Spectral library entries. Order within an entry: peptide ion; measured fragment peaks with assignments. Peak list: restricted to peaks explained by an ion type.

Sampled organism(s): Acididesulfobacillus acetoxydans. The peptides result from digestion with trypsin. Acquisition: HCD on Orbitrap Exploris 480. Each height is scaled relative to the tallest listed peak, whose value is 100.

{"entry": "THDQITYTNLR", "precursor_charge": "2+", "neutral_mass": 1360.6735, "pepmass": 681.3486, "msms": [[110.07,18,"immonium H"],[175.12,12,"y1+"],[211.12,11,"a2+"],[239.12,81,"b2+"],[244.09,8,"internal DQ"],[354.14,25,"b3+"],[482.20,22,"b4+"],[503.30,7,"y4+"],[594.29,7,"b10++"],[595.28,10,"b5+"],[630.82,32,"y10++"],[666.36,13,"y5+"],[672.83,14,"precursor-NH3++"],[767.41,53,"y6+"],[880.49,31,"y7+"],[1008.55,43,"y8+"],[1106.55,8,"y9-NH3+"],[1123.58,100,"y9+"]]}
Posterior probability: 99%

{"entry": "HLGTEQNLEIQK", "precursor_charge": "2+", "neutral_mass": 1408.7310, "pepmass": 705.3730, "msms": [[110.07,90,"immonium H"],[129.10,29,"y1-H2O+"],[147.11,23,"y1+"],[223.16,72,"a2+"],[251.15,88,"b2+"],[257.16,17,"y2-H2O+"],[258.15,29,"y2-NH3+"],[275.17,22,"y2+"],[388.26,17,"y3+"],[517.30,12,"y4+"],[696.37,44,"precursor-H2O++"],[696.86,53,"precursor-NH3++"],[780.37,21,"b7+"],[893.45,24,"b8+"],[1001.53,11,"y8+"],[1022.49,68,"b9+"],[1118.55,11,"b10-NH3+"],[1135.58,24,"b10+"],[1142.58,13,"y10-NH3+"],[1159.60,100,"y10+"],[1263.64,18,"b11+"],[1272.68,29,"y11+"]]}
Posterior probability: 99%

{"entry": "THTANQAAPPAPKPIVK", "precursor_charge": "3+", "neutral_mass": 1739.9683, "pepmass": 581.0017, "msms": [[129.10,13,"y1-H2O+"],[147.11,9,"y1+"],[169.10,5,"internal AP"],[226.16,6,"internal PK"],[239.12,15,"b2+"],[266.15,7,"internal APP"],[318.64,9,"b6-NH3++"],[327.16,27,"b6++"],[340.16,10,"b3+"],[354.16,5,"b7-NH3++"],[362.67,19,"b7++"],[411.20,6,"b4+"],[425.28,17,"y8++"],[456.32,16,"y4+"],[473.81,100,"y9++"],[491.30,7,"internal PPAPK"],[525.24,10,"b5+"],[653.30,33,"b6+"],[681.47,23,"y6+"],[706.33,7,"b7-H2O+"],[707.32,6,"b7-NH3+"],[724.34,31,"b7+"],[752.51,8,"y7+"],[767.38,5,"a8+"],[777.37,12,"b8-H2O+"],[778.36,12,"b8-NH3+"],[795.38,40,"b8+"],[849.56,45,"y8+"],[946.61,67,"y9+"]]}
Posterior probability: 99%